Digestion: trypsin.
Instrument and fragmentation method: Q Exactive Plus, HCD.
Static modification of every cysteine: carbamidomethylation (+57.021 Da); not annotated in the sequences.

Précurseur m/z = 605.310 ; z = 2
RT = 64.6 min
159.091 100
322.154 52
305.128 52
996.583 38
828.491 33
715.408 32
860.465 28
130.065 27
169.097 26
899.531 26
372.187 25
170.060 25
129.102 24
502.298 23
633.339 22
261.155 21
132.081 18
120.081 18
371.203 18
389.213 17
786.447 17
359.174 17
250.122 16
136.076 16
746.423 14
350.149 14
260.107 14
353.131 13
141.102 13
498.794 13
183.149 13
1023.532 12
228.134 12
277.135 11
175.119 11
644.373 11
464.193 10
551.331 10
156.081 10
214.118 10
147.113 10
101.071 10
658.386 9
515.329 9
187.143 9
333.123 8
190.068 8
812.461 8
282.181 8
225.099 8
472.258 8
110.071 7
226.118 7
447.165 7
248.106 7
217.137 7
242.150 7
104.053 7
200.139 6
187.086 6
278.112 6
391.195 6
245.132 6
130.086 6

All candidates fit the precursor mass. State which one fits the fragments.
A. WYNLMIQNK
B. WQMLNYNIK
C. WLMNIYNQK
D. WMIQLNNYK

WYNLMIQNK, option A.

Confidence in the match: 99%
Annotation: imm Q 101.07; imm M 104.05; y1-H2O 129.10; y1-NH3 130.09; imm Y 136.08; y1 147.11; imm W 159.09; y2 261.16; a2 322.15; b2 350.15; internal NLM 359.17; y3-H2O 371.20; y3-NH3 372.19; y3 389.21; internal YNL 391.20; b3-NH3 447.17; b3 464.19; internal NLMI 472.26; y4 502.30; y5 633.34; y6 746.42; y7 860.47; y8 1023.53